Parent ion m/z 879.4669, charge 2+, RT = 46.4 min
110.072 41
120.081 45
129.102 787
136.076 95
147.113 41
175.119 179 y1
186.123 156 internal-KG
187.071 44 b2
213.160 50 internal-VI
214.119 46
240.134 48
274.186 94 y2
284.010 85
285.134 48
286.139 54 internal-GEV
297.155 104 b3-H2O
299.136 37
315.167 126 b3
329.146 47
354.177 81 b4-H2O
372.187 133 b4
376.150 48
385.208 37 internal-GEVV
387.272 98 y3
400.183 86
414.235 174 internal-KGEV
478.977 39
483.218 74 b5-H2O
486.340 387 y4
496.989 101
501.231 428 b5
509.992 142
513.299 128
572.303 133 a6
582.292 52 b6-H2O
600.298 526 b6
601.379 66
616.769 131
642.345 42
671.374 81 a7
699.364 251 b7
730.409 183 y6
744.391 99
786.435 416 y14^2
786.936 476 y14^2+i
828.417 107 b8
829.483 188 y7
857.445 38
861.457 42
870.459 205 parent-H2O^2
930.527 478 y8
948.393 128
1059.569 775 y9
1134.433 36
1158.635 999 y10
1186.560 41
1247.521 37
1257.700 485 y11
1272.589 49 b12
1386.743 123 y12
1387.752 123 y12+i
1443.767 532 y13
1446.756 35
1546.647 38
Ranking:
1) GEKGEVVETVEDVIVR, high
Formula: C75H128N20O28; Precursor mass error: -0.8 ppm; Matched intensity: 76%; Bond coverage: 13 of 15; Taxon: Homo sapiens; Residues the ladder does not order: G1-E2, E11-D12

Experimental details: Sample from Homo sapiens. The digest was prepared with trypsin. Fragmentation used: HCD.